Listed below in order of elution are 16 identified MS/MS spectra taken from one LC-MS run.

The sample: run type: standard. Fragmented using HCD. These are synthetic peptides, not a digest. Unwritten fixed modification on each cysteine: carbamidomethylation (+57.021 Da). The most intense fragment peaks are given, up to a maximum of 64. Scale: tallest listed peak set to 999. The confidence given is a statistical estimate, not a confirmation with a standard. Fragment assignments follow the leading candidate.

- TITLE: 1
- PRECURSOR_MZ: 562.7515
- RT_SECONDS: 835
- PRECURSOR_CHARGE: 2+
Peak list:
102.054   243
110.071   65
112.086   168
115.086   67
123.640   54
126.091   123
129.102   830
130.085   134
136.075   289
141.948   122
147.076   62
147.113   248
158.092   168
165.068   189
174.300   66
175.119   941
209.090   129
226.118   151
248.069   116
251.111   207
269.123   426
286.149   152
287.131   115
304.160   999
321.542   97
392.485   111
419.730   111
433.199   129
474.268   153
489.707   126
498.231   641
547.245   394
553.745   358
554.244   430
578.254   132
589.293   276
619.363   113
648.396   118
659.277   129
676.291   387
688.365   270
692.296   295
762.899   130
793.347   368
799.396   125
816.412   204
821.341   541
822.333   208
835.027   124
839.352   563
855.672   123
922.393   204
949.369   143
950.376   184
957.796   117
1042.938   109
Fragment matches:
175.119: y1 +R
304.160: y2 +E
433.199: y3 +E
547.245: y4 +N
676.291: y5 +E
839.352: y6 +Y
498.231: y7++ +R
286.149: b2 +ER
578.254: b4 +YE
692.296: b5 +N
821.341: b6 +E
950.376: b7 +E
158.092: y1-NH3
287.131: y2-NH3
822.333: y6-NH3
269.123: b2-NH3
102.054: a1
793.347: a6
922.393: a7
553.745: p-H2O++
554.244: p-NH3++
112.086: immonium R-NH3
136.075: immonium Y
Top hit: ERYENEER
Confidence in the match: 0.99
Modified residues: none | Chemical formula: C45H69N15O19 | Intensity explained: 62%

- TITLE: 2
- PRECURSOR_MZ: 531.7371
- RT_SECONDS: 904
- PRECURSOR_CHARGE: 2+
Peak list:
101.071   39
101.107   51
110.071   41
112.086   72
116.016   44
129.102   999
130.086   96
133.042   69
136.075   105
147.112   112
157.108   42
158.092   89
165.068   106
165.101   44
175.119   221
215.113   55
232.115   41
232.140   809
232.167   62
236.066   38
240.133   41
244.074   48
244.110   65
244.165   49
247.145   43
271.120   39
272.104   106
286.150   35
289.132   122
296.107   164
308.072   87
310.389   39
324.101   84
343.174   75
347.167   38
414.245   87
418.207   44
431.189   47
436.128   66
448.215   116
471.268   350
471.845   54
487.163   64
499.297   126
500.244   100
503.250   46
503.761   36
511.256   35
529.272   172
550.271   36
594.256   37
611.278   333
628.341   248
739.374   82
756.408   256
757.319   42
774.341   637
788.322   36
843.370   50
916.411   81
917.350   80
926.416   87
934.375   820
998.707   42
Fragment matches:
175.119: y1 +R
232.140: y2 +G
347.167: y3 +D
448.215: y4 +T
611.278: y5 +Y
774.341: y6 +Y
934.375: y7 +C
289.132: b2 +KC
157.108: y1-H2O
158.092: y1-NH3
215.113: y2-NH3
431.189: y4-NH3
594.256: y5-NH3
757.319: y6-NH3
917.350: y7-NH3
271.120: b2-H2O
272.104: b2-NH3
101.107: a1
296.107: internal-CY-CO
324.101: internal-CY
487.163: internal-CYY
112.086: immonium R-NH3
133.042: immonium C(cam)
136.075: immonium Y
Top hit: KCYYTDGR
Confidence in the match: 0.99
Modified residues: only the fixed ones | Chemical formula: C45H67N13O15S | Intensity explained: 51%

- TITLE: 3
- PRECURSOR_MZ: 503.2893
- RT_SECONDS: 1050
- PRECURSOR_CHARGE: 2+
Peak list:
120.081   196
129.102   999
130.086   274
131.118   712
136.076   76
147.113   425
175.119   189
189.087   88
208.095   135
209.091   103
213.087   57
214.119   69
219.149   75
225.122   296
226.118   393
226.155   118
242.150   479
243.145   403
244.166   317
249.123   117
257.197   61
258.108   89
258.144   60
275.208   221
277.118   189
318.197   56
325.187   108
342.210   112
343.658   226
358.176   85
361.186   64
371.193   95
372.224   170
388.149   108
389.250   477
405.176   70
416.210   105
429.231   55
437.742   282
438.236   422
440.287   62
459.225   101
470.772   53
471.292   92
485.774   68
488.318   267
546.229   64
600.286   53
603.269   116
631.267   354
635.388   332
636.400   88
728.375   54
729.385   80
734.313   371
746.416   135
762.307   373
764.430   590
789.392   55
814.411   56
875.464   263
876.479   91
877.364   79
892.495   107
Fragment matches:
147.113: y1 +K
275.208: y2 +K
389.250: y3 +N
488.318: y4 +V
635.388: y5 +F
318.197: y5++
764.430: y6 +E
892.495: y7 +Q
242.150: b2 +LQ
371.193: b3 +E
129.102: y1-H2O
130.086: y1-NH3
257.197: y2-H2O
372.224: y3-NH3
471.292: y4-NH3
746.416: y6-H2O
875.464: y7-NH3
437.742: y7-H2O++
438.236: y7-NH3++
225.122: b2-NH3
214.119: internal-VN
243.145: internal-NK
249.123: internal-EF-CO
258.108: internal-QE
277.118: internal-EF
361.186: internal-FVN
405.176: internal-QEF
120.081: immonium F
Top hit: LQEFVNKK
Confidence in the match: 0.99
Modified residues: none | Chemical formula: C46H76N12O13 | Intensity explained: 58%

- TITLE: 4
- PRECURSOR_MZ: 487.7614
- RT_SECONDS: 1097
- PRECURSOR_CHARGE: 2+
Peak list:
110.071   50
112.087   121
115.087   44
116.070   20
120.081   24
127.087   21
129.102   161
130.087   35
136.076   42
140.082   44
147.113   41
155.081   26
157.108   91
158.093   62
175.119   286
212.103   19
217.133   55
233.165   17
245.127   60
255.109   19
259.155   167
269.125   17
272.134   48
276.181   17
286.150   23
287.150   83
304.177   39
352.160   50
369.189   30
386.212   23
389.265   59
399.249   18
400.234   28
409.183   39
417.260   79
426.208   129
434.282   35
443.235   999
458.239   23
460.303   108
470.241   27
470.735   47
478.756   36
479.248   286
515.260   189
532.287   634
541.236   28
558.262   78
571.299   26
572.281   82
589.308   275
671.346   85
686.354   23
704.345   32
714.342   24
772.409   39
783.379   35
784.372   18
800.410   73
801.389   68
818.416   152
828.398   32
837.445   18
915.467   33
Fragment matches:
175.119: y1 +R
386.212: y3 +PN
443.235: y4 +G
558.262: y5 +D
671.346: y6 +I
818.416: y7 +F
304.177: b2 +RF
417.260: b3 +I
532.287: b4 +D
589.308: b5 +G
800.410: b7 +PN
157.108: y1-H2O
158.093: y1-NH3
272.134: y2-NH3
369.189: y3-NH3
426.208: y4-NH3
541.236: y5-NH3
801.389: y7-NH3
287.150: b2-NH3
399.249: b3-H2O
400.234: b3-NH3
515.260: b4-NH3
571.299: b5-H2O
572.281: b5-NH3
286.150: b5-H2O++
783.379: b7-NH3
276.181: a2
389.265: a3
772.409: a7
478.756: p-H2O++
479.248: p-NH3++
127.087: internal-GP-CO
155.081: internal-GP
212.103: internal-PN
269.125: internal-GPN
112.087: immonium R-NH3
120.081: immonium F
Top hit: RFIDGPNR
Confidence in the match: 0.99
Modified residues: none | Chemical formula: C42H67N15O12 | Intensity explained: 77%

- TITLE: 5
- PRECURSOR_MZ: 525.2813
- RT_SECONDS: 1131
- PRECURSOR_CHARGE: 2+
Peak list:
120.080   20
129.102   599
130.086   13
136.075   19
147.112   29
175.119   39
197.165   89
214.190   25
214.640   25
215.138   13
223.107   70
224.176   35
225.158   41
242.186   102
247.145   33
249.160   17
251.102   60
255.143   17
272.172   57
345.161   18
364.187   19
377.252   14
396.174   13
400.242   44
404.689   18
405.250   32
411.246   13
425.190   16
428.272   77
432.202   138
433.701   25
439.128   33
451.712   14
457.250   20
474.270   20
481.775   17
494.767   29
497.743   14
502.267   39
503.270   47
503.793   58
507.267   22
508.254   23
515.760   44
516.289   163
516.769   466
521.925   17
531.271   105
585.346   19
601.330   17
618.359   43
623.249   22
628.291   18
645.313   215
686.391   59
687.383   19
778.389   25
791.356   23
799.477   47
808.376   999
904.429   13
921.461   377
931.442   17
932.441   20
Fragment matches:
175.119: y1 +R
272.172: y2 +P
432.202: y3 +C
531.271: y4 +V
645.313: y5 +N
808.376: y6 +Y
404.689: y6++
921.461: y7 +I
242.186: b2 +KI
405.250: b3 +Y
618.359: b5 +NV
778.389: b6 +C
255.143: y2-NH3
628.291: y5-NH3
791.356: y6-NH3
904.429: y7-NH3
224.176: b2-H2O
225.158: b2-NH3
502.267: b4-NH3
601.330: b5-NH3
214.190: a2
377.252: a3
516.769: p-NH3++
136.075: immonium Y
Top hit: KIYNVCPR
Confidence in the match: 0.99
Modified residues: only the fixed ones | Chemical formula: C46H76N14O12S | Intensity explained: 60%

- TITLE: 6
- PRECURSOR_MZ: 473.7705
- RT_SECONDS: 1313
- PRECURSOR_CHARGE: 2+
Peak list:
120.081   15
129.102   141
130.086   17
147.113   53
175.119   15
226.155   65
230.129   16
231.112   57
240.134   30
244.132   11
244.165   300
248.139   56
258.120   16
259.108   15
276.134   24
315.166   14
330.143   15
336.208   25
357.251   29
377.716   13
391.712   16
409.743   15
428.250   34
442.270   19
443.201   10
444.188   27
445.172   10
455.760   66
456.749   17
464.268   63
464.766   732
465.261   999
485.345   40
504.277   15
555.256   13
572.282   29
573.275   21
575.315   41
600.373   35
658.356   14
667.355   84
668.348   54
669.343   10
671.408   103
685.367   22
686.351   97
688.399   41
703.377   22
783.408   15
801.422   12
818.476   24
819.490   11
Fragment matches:
147.113: y1 +K
244.165: y2 +P
357.251: y3 +I
485.345: y4 +K
600.373: y5 +D
671.408: y6 +A
336.208: y6++
818.476: y7 +F
409.743: y7++
276.134: b2 +QF
703.377: b6
129.102: y1-H2O
130.086: y1-NH3
226.155: y2-H2O
258.120: b2-H2O
259.108: b2-NH3
330.143: b3-NH3
444.188: b4-H2O
445.172: b4-NH3
572.282: b5-H2O
685.367: b6-H2O
686.351: b6-NH3
783.408: b7-NH3
391.712: b7-H2O++
248.139: a2
464.766: p-H2O++
465.261: p-NH3++
315.166: internal-ADK
428.250: internal-ADKI
120.081: immonium F
Top hit: QFADKIPK
Confidence in the match: 0.99
Modified residues: none | Chemical formula: C44H71N11O12 | Intensity explained: 83%

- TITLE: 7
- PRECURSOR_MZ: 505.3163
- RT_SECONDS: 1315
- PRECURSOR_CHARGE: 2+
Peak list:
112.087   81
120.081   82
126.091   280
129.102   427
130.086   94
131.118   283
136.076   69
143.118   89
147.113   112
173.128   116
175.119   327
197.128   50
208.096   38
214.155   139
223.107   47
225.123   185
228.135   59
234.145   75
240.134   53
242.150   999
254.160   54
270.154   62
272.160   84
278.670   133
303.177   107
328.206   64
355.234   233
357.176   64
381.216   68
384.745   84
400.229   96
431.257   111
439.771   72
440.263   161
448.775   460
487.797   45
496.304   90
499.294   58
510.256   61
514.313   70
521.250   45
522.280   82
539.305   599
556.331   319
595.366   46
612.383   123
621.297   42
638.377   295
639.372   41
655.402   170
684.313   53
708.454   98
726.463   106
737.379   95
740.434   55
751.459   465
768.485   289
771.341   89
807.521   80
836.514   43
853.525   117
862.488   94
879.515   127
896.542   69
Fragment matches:
175.119: y1 +R
303.177: y2 +Q
556.331: y4 +PR
278.670: y4++
655.402: y5 +V
328.206: y5++
768.485: y6 +I
384.745: y6++
896.542: y7 +Q
448.775: y7++
242.150: b2 +IQ
355.234: b3 +I
539.305: y4-NH3
270.154: y4-NH3++
638.377: y5-NH3
751.459: y6-NH3
879.515: y7-NH3
440.263: y7-NH3++
225.123: b2-NH3
214.155: a2
197.128: internal-VP
254.160: internal-PR
112.087: immonium R-NH3
Top hit: IQIVPRQR
Confidence in the match: 0.99
Modified residues: none | Chemical formula: C44H80N16O11 | Intensity explained: 59%

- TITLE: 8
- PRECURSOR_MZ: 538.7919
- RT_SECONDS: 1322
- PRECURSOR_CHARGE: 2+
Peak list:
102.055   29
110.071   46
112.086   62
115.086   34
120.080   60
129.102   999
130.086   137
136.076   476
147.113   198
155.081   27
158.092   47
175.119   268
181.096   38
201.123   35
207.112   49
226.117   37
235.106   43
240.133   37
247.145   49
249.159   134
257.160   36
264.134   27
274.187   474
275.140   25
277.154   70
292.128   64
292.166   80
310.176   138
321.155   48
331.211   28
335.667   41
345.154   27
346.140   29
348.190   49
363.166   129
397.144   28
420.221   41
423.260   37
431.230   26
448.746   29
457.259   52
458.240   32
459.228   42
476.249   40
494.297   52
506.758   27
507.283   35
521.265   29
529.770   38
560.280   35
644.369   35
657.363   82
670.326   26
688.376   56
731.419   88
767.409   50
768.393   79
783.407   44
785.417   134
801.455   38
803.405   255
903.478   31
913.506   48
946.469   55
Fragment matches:
147.113: y1 +K
310.176: y2 +Y
423.260: y3 +L
494.297: y4 +A
657.363: y5 +Y
785.417: y6 +Q
913.506: y7 +K
457.259: y7++
292.166: b2 +YK
420.221: b3 +Q
767.409: b6 +YAL
129.102: y1-H2O
130.086: y1-NH3
768.393: y6-NH3
448.746: y7-NH3++
275.140: b2-NH3
348.190: internal-YAL
363.166: internal-QYA
476.249: internal-QYAL
136.076: immonium Y
Top hit: YKQYALYK
Confidence in the match: 0.99
Modified residues: none | Chemical formula: C53H77N11O13 | Intensity explained: 51%

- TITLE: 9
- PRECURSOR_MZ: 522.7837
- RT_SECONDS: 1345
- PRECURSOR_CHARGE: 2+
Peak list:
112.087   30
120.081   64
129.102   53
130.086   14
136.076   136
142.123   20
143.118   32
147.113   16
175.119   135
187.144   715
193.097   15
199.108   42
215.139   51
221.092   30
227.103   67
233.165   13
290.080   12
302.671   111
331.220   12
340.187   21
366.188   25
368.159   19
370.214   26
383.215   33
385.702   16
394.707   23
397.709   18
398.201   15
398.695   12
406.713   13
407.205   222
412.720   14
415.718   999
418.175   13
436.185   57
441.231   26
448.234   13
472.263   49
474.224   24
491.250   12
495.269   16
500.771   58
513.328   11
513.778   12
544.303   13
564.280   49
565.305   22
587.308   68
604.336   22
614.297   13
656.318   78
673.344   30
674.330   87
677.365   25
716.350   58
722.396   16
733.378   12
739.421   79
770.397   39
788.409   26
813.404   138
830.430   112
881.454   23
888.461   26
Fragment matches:
175.119: y1 +R
331.220: y2 +R
491.250: y3 +C
604.336: y4 +L
302.671: y4++
733.378: y5 +E
830.430: y6 +P
415.718: y6++
472.263: y7++ +I
215.139: b2 +TI
441.231: b4 +PE
474.224: y3-NH3
587.308: y4-NH3
716.350: y5-NH3
813.404: y6-NH3
406.713: y6-H2O++
407.205: y6-NH3++
187.144: a2
513.778: p-H2O++
199.108: internal-PE-CO
227.103: internal-PE
340.187: internal-IPE
656.318: internal-PELCR
112.087: immonium R-NH3
Top hit: TIPELCRR
Confidence in the match: 0.99
Modified residues: only the fixed ones | Chemical formula: C43H77N15O13S | Intensity explained: 71%
Probably mixed in: YGFIKCEK (2+, m/z 522.76): y1 147.113, b2 221.092, b3 368.159, y3 436.185, y4 564.280, y5 677.365, y7 881.454

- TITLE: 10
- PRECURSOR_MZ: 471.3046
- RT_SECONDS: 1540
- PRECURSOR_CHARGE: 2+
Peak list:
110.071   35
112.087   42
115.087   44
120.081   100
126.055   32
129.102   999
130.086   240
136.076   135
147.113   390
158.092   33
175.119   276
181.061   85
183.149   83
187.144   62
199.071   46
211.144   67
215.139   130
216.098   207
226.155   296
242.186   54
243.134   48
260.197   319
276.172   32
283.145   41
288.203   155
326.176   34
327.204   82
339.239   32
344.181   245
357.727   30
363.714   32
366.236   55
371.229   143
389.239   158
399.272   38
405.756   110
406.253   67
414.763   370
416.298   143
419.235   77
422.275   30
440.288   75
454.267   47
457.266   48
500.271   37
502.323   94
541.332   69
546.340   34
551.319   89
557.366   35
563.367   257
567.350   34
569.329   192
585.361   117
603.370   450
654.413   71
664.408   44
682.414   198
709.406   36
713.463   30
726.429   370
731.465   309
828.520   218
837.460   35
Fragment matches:
147.113: y1 +K
260.197: y2 +I
389.239: y3 +E
502.323: y4 +I
603.370: y5 +T
731.465: y6 +K
366.236: y6++
828.520: y7 +P
414.763: y7++
211.144: b2 +IP
339.239: b3 +K
440.288: b4 +T
682.414: b6 +IE
129.102: y1-H2O
130.086: y1-NH3
242.186: y2-H2O
371.229: y3-H2O
585.361: y5-H2O
357.727: y6-NH3++
405.756: y7-H2O++
406.253: y7-NH3++
422.275: b4-H2O
664.408: b6-H2O
183.149: a2
187.144: internal-TI-CO
215.139: internal-TI
226.155: internal-PK
243.134: internal-IE
327.204: internal-PKT
344.181: internal-TIE
457.266: internal-TIEI
569.329: internal-PKTIE
Top hit: IPKTIEIK
Confidence in the match: 0.99
Modified residues: none | Chemical formula: C44H80N10O12 | Intensity explained: 68%

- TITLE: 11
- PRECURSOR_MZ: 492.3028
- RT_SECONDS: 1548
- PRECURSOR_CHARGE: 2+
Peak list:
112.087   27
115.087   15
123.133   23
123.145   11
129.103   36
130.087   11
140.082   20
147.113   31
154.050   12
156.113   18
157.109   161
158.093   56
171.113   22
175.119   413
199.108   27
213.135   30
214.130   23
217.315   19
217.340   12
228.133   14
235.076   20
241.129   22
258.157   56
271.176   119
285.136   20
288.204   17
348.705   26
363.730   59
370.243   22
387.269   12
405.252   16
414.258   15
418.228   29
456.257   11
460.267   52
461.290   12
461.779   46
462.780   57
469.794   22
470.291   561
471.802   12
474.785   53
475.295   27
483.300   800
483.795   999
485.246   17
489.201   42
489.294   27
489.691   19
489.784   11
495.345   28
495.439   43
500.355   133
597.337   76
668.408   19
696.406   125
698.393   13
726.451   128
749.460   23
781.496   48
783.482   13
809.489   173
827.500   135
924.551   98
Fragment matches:
175.119: y1 +R
288.204: y2 +L
387.269: y3 +V
500.355: y4 +I
726.451: y6 +PE
363.730: y6++
827.500: y7 +T
414.258: y7++
258.157: b2 +RT
597.337: b5 +PEI
696.406: b6 +V
348.705: b6++
809.489: b7 +L
405.252: b7++
157.109: y1-H2O
158.093: y1-NH3
271.176: y2-NH3
370.243: y3-NH3
241.129: b2-NH3
668.408: a6
781.496: a7
483.300: p-H2O++
483.795: p-NH3++
171.113: internal-TP-CO
199.108: internal-TP
112.087: immonium R-NH3
Top hit: RTPEIVLR
Confidence in the match: 0.99
Modified residues: none | Chemical formula: C43H78N14O12 | Intensity explained: 71%

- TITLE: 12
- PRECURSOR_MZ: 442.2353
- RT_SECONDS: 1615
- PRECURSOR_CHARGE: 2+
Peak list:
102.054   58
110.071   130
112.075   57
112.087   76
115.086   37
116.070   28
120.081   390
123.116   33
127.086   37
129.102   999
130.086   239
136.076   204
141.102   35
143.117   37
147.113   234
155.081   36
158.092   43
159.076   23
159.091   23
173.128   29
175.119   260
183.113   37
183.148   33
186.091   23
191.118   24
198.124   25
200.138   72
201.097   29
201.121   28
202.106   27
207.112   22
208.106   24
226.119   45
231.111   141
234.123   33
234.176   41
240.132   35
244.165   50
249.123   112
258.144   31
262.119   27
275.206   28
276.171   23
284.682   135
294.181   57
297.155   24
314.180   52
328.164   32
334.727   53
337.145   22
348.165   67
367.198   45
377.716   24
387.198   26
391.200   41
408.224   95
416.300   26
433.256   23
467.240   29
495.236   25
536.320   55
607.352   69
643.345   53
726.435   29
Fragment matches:
147.113: y1 +K
294.181: y2 +F
408.224: y3 +N
536.320: y4 +K
607.352: y5 +A
377.716: y6++ +F
129.102: y1-H2O
130.086: y1-NH3
276.171: y2-H2O
391.200: y3-NH3
102.054: a1
249.123: a2
314.180: internal-AKN
120.081: immonium F
Top hit: EFAKNFK
Confidence in the match: 0.99
Modified residues: none | Chemical formula: C42H62N10O11 | Intensity explained: 50%

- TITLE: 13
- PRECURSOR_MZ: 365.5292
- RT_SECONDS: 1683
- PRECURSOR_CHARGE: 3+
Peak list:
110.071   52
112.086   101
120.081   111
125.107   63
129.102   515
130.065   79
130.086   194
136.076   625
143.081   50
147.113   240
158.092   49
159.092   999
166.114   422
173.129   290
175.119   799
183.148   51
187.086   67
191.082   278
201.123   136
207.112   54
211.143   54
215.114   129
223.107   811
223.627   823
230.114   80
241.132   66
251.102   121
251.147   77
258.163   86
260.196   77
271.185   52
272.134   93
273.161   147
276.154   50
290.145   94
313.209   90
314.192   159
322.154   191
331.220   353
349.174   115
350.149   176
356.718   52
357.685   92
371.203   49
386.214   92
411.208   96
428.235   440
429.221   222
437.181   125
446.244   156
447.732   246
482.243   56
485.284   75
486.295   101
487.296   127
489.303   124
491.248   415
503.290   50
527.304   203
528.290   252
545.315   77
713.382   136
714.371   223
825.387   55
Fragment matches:
175.119: y1 +R
331.220: y2 +R
166.114: y2++
446.244: y3 +D
223.627: y3++
545.315: y4 +V
273.161: y4++
447.732: y6++ +YW
491.248: y7++ +S
201.123: b2 +LS
158.092: y1-NH3
313.209: y2-H2O
314.192: y2-NH3
428.235: y3-H2O
429.221: y3-NH3
215.114: y3-NH3++
527.304: y4-H2O
528.290: y4-NH3
713.382: y5-H2O
714.371: y5-NH3
357.685: y5-NH3++
482.243: y7-H2O++
173.129: a2
223.107: internal-SY-CO
251.102: internal-SY
272.134: internal-DR
322.154: internal-YW-CO
350.149: internal-YW
371.203: internal-VDR
437.181: internal-SYW
112.086: immonium R-NH3
136.076: immonium Y
159.092: immonium W
Top hit: LSYWVDRR
Confidence in the match: 0.99
Modified residues: none | Chemical formula: C50H75N15O13 | Intensity explained: 74%

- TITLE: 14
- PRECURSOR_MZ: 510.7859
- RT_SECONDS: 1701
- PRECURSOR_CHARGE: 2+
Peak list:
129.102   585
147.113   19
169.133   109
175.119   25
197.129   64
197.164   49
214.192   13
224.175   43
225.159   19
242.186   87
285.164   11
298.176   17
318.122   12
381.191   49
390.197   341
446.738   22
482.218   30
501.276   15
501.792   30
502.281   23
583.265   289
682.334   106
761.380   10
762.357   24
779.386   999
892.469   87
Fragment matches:
175.119: y1 +R
482.218: y3 +FC
583.265: y4 +T
682.334: y5 +V
779.386: y6 +P
390.197: y6++
892.469: y7 +L
446.738: y7++
242.186: b2 +KL
318.122: y2-NH3
761.380: y6-H2O
762.357: y6-NH3
381.191: y6-H2O++
224.175: b2-H2O
225.159: b2-NH3
214.192: a2
169.133: internal-PV-CO
197.129: internal-PV
298.176: internal-PVT
Top hit: KLPVTFCR
Confidence in the match: 0.99
Modified residues: only the fixed ones | Chemical formula: C46H77N13O11S | Intensity explained: 76%

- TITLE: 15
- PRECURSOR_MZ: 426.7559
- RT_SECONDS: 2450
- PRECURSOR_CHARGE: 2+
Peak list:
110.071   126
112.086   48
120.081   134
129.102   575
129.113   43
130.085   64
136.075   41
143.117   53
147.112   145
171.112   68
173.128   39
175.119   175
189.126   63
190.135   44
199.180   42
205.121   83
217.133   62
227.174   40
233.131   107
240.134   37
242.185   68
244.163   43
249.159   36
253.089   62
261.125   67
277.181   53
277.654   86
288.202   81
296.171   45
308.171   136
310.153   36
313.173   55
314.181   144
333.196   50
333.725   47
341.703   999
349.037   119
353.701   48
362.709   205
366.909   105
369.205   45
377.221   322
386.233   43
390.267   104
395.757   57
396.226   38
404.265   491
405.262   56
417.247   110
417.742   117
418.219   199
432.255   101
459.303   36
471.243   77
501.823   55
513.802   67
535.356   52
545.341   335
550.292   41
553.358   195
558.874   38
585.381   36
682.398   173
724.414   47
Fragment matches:
147.112: y1 +K
432.255: y3 +ER
545.341: y4 +I
682.398: y5 +H
341.703: y5++
377.221: y6++ +A
171.112: b2 +VA
308.171: b3 +H
550.292: b5 +IE
353.701: b6++ +R
129.102: y1-H2O
130.085: y1-NH3
143.117: a2
110.071: immonium H
112.086: immonium R-NH3
129.113: immonium R
Top hit: VAHIERK
Confidence in the match: 0.99
Modified residues: none | Chemical formula: C37H65N13O10 | Intensity explained: 45%

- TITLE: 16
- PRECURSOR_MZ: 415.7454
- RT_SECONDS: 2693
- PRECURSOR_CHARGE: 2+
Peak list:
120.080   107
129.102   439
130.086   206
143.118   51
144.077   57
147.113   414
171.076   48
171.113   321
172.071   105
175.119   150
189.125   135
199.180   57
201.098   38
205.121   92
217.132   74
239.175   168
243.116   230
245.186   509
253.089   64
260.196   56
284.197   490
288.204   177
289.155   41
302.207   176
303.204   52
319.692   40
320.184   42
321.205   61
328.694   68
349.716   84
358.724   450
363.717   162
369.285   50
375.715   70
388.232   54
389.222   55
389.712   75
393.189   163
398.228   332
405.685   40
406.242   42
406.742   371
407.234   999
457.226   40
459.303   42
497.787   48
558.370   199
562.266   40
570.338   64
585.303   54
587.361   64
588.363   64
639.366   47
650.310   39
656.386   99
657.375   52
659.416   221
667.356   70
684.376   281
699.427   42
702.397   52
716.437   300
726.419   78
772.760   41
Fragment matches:
147.113: y1 +K
303.204: y3 +GV
459.303: y4 +R
558.370: y5 +V
659.416: y6 +T
716.437: y7 +G
358.724: y7++
172.071: b2 +NG
585.303: b6
684.376: b7 +V
129.102: y1-H2O
130.086: y1-NH3
321.205: y6-H2O++
349.716: y7-H2O++
667.356: b7-NH3
144.077: a2
656.386: a7
406.742: p-H2O++
407.234: p-NH3++
Top hit: NGTVRGVK
Confidence in the match: 0.99
Modified residues: none | Chemical formula: C34H63N13O11 | Intensity explained: 48%